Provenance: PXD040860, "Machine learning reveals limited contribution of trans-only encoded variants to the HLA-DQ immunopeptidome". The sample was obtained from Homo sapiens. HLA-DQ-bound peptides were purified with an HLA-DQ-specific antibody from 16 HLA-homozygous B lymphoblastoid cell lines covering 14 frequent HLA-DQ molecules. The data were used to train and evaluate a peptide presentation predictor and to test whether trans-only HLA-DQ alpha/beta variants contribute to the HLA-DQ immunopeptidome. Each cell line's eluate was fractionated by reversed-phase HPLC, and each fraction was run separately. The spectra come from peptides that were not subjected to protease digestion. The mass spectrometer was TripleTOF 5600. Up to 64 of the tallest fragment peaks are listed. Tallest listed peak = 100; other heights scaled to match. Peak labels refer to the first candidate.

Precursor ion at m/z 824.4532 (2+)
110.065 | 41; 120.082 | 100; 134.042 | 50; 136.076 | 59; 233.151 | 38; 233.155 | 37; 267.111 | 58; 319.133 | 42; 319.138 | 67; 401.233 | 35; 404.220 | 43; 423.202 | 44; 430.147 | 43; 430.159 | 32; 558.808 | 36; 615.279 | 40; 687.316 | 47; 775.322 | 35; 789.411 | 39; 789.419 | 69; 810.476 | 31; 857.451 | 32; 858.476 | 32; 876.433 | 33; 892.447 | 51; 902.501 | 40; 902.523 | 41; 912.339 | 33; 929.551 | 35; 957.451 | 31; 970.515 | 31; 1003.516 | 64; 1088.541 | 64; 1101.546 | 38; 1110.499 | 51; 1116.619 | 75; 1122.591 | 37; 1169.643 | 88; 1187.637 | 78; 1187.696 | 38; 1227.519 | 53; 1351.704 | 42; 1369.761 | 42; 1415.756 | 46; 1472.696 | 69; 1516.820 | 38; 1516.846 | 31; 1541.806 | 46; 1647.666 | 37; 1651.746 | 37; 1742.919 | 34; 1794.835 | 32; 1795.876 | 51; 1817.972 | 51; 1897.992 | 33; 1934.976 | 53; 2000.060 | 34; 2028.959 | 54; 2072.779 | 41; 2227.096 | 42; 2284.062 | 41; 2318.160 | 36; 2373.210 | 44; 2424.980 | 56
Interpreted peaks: 233.151 -> y2 +TL; 1088.541 -> y11; 319.138 -> b3 +FGN; 789.419 -> b8; 902.501 -> b9 +I; 1116.619 -> b11 +VD; 558.808 -> b11(2+); 1187.637 -> b12 +A; 1415.756 -> b14 +LD; 1516.820 -> b15 +T; 1169.643 -> b12-H2O; 120.082 -> immonium F
What it could be:
1. FGNIKGATIVDALDTL (0.99)
Theoretical neutral mass: 1646.8879 Da
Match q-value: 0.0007
From protein: Mannosyl-oligosaccharide 1,2-alpha-mannosidase IA (MAN1A1, P33908)
Taxon: Homo sapiens
Residues whose order the peaks leave open: F1-N3, I4-K5, G6-T8, V10-D11, L13-D14